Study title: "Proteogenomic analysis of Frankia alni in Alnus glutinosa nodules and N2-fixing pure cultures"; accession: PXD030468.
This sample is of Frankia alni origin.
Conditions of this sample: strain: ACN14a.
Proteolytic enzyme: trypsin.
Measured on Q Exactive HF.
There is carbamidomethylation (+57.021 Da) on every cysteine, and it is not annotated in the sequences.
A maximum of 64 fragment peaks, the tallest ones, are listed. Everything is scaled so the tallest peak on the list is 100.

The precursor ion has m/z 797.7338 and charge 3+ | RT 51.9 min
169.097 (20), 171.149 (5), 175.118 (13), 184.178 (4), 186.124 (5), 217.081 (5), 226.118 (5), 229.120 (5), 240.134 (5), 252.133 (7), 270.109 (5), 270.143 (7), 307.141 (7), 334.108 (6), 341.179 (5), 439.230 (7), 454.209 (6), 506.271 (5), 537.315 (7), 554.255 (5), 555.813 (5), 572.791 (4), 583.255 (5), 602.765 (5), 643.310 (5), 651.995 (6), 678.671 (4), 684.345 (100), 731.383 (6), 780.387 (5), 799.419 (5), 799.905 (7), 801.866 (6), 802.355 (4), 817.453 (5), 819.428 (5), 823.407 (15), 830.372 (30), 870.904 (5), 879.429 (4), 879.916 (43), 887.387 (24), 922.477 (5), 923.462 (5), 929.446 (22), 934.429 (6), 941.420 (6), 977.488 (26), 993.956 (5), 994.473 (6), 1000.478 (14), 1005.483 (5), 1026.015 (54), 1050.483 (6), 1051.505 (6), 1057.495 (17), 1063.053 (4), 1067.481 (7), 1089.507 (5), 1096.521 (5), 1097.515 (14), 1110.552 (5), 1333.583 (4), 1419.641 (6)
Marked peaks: 307.141 [y2 +CK] | 454.209 [y3 +F] | 583.255 [y4 +E] | 941.420 [y7 +NIM] | 1097.515 [y9 +GV] | 1419.641 [y12 +GQH] | 879.429 [y16++] | 977.488 [y18++ +PV] | 1026.015 [y19++ +P] | 270.143 [b3 +ATP] | 341.179 [b4 +A] | 870.904 [y16-NH3++] | 252.133 [b3-H2O] | 226.118 [int GPA]
Peptide matches:
1. ATPAPPVGPALGQHGVNIMEFCK (90%)
Precursor mass error: -3.3 ppm | Neutral mass: 2390.180 Da | Order not shown by the fragments: A1-P3, P6-V7, G8-L11, G12-H14, G15-V16, N17-M19, C22-K23